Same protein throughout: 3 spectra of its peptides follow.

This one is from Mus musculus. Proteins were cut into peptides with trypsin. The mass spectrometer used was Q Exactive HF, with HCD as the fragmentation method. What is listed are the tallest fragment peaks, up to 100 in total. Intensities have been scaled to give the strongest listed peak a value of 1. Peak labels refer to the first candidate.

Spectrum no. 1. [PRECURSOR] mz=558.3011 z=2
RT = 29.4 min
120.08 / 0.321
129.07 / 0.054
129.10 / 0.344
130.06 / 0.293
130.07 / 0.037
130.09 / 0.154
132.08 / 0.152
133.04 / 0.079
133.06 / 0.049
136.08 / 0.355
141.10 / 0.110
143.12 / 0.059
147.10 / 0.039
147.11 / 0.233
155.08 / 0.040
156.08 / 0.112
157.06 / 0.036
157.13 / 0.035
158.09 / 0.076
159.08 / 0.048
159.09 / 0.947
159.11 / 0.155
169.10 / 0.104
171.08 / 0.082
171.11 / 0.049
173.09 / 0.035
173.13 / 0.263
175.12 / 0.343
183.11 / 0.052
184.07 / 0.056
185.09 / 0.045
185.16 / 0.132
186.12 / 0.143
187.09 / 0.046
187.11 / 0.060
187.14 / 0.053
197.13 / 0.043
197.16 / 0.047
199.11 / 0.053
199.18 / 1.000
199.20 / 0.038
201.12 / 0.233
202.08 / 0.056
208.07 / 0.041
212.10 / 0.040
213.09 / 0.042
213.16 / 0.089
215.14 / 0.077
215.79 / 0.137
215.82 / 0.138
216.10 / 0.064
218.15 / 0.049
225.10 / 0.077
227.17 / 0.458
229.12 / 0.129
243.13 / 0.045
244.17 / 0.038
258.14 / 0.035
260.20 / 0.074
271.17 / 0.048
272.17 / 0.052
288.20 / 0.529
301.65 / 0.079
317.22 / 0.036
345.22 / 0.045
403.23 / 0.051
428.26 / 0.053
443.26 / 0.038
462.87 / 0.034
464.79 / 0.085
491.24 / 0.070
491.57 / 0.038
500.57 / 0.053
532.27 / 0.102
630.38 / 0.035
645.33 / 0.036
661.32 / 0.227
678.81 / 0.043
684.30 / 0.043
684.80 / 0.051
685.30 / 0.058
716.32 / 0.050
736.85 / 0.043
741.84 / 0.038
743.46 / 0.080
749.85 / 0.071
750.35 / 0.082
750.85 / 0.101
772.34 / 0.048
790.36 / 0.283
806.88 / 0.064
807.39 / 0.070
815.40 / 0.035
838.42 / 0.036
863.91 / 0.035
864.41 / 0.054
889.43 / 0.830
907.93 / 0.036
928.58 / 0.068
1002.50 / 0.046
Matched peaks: 158.09 -> y1-NH3, 175.12 -> y1, 199.18 -> a2, 227.17 -> b2, 271.17 -> y2-NH3, 288.20 -> y2, 403.23 -> y3, 532.27 -> y4, 661.32 -> y5, 772.34 -> y6-H2O, 790.36 -> y6, 889.43 -> y7, 1002.50 -> y8
Assignment: LIVEEEDLR (almost certain)

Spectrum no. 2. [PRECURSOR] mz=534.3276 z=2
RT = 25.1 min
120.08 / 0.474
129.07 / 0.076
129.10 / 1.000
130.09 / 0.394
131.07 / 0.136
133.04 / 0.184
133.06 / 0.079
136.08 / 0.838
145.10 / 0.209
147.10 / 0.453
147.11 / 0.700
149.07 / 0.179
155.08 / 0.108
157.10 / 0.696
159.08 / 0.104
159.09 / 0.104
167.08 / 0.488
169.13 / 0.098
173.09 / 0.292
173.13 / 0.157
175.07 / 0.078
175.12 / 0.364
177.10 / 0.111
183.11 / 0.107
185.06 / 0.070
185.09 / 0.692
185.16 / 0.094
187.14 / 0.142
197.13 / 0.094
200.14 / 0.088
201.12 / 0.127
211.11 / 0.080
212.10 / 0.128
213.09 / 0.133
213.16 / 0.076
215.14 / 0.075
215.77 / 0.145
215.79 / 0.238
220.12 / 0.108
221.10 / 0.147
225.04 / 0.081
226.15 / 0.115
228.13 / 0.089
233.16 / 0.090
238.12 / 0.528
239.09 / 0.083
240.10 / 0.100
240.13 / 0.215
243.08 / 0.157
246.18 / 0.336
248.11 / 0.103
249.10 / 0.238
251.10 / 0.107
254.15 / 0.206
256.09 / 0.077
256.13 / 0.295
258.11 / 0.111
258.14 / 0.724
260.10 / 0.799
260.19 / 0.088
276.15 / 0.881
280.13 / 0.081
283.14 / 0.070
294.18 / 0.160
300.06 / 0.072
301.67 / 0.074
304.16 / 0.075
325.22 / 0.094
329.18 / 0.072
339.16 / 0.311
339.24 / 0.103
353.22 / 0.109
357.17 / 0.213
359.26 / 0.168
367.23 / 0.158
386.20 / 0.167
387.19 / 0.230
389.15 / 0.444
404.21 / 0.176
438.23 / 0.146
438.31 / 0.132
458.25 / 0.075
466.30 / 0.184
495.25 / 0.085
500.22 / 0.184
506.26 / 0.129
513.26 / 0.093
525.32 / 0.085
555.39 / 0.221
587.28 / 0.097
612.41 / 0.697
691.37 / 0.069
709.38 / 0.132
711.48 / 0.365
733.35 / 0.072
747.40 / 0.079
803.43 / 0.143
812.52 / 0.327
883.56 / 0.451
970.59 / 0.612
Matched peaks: 129.10 -> y1-H2O, 130.09 -> y1-NH3, 147.11 -> y1, 157.10 -> a2, 167.08 -> b2-H2O, 185.09 -> b2, 228.13 -> a3, 238.12 -> b3-H2O, 240.13 -> internal TVG-H2O, 246.18 -> y2, 254.15 -> internal VGP, 256.13 -> b3, 258.14 -> internal TVG, 329.18 -> a4, 339.16 -> b4-H2O, 353.22 -> internal VGPV, 357.17 -> b4, 359.26 -> y3, 367.23 -> internal GPVI, 438.23 -> b5-H2O, 495.25 -> b6-H2O, 513.26 -> b6, 525.32 -> p-H2O++, 555.39 -> y5, 612.41 -> y6, 691.37 -> b8-H2O, 709.38 -> b8, 711.48 -> y7, 812.52 -> y8, 883.56 -> y9, 970.59 -> y10
Assignment: PSATVGPVIVK (almost certain)

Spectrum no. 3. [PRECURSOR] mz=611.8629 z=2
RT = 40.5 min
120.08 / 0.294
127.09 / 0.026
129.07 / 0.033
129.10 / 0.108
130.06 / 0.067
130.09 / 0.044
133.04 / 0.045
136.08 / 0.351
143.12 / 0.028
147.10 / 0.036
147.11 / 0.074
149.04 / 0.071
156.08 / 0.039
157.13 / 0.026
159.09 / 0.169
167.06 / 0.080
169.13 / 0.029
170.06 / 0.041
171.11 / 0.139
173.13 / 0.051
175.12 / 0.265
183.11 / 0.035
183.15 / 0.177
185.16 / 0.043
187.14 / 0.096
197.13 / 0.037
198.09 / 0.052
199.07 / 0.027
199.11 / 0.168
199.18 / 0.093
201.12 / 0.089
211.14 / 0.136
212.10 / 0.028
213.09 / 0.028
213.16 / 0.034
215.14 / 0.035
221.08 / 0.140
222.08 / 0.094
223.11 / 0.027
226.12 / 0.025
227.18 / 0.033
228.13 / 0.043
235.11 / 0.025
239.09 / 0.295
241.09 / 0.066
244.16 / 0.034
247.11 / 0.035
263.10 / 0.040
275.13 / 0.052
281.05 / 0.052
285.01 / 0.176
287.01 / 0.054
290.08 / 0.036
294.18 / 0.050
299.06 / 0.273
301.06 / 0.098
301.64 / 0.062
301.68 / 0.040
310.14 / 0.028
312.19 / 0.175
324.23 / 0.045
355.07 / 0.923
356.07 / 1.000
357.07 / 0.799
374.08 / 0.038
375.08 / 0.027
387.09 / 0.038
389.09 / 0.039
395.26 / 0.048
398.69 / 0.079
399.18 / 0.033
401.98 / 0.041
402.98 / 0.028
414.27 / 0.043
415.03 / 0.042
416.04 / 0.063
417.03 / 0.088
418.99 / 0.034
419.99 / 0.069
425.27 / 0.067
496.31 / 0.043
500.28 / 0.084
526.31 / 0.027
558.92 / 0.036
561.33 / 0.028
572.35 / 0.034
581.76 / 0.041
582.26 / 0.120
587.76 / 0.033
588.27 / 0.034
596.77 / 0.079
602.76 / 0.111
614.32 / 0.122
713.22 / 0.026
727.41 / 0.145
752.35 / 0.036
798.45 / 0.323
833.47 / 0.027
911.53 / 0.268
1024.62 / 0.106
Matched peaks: 171.11 -> a2, 175.12 -> y1, 199.11 -> b2, 294.18 -> b3-H2O, 312.19 -> b3, 425.27 -> b4, 496.31 -> b5, 500.28 -> y4, 561.33 -> y10++, 614.32 -> y5, 727.41 -> y6, 798.45 -> y7, 911.53 -> y8, 1024.62 -> y9
Assignment: TPILAINPIDR (almost certain)

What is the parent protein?
Titin (Ttn, A2ASS6).